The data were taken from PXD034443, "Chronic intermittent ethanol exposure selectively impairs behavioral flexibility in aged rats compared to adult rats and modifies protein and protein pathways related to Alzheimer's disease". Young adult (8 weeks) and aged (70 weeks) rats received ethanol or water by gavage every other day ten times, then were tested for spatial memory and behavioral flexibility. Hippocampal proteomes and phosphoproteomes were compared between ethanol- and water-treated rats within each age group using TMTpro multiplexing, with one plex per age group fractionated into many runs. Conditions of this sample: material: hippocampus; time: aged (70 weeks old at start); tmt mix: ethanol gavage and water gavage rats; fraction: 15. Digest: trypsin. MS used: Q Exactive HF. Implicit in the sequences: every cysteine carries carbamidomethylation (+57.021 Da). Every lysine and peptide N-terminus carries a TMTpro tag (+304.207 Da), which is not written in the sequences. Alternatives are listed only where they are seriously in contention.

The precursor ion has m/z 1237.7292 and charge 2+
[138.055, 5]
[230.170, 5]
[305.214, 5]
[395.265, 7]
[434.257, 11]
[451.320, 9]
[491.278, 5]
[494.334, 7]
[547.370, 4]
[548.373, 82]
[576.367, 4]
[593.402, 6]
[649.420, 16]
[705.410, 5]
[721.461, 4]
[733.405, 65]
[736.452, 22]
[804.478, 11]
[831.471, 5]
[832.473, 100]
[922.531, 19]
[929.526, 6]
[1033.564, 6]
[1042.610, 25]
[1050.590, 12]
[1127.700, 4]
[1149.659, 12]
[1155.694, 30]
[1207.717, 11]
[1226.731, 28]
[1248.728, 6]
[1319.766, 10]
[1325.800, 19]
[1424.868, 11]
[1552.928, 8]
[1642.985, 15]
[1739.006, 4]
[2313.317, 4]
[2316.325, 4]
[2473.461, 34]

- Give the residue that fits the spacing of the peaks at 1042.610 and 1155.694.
  Subtraction gives 113.084, which matches the residue mass of leucine or isoleucine (L/I) (113.084).

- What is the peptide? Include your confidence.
  EGLEVPLIAVVQWSTPK
Posterior probability: 0.99
Lower-ranked matches: nothing close

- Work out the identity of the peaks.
  451.320 -> y1 | 548.373 -> y2 | 649.420 -> y3 | 736.452 -> y4 | 922.531 -> y5 | 1050.590 -> y6 | 1149.659 -> y7 | 1248.728 -> y8 | 1319.766 -> y9 | 1642.985 -> y12 | 434.257 -> b1 | 491.278 -> b2 | 733.405 -> b4 | 832.473 -> b5 | 929.526 -> b6 | 1042.610 -> b7 | 1155.694 -> b8 | 1226.731 -> b9 | 1325.800 -> b10 | 1424.868 -> b11 | 1552.928 -> b12 | 1739.006 -> b13 | 1033.564 -> y6-NH3 | 576.367 -> a3 | 705.410 -> a4 | 804.478 -> a5 | 1127.700 -> a8 | 395.265 -> internal PLIA | 494.334 -> internal PLIAV | 593.402 -> internal PLIAVV | 305.214 -> intact tag

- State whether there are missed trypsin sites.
  None.

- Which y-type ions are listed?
  y1, y2, y3, y4, y5, y6, y7, y8, y9 and y12.

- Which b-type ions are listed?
  b1, b2, b4, b5, b6, b7, b8, b9, b10, b11, b12 and b13.